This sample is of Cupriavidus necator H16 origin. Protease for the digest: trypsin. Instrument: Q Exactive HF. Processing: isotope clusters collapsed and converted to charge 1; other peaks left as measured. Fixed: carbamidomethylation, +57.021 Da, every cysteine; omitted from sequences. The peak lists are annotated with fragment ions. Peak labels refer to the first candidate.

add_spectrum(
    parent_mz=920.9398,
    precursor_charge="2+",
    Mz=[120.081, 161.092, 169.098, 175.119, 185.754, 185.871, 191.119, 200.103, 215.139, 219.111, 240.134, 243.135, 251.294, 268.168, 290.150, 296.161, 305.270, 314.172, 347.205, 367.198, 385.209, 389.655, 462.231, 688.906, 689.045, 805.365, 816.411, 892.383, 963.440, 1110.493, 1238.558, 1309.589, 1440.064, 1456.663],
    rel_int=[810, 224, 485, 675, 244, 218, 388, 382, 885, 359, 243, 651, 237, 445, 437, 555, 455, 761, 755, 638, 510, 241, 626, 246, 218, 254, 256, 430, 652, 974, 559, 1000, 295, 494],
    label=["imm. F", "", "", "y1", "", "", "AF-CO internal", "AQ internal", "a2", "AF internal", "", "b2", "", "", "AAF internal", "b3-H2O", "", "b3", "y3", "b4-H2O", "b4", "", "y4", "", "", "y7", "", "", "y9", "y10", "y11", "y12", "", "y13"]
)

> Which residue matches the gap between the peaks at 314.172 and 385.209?
Here the gap is 71.037, a match for alanine (A) with its residue mass of 71.037.

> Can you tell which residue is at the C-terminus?
Arginine (R)

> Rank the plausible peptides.
ELAAFAQFASDLDDATR (0.99)

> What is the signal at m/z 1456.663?
The m/z 1456.663 peak is y13, meaning the last 13 residues (FAQFASDLDDATR), charge 1+.

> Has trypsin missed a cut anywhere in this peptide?
No.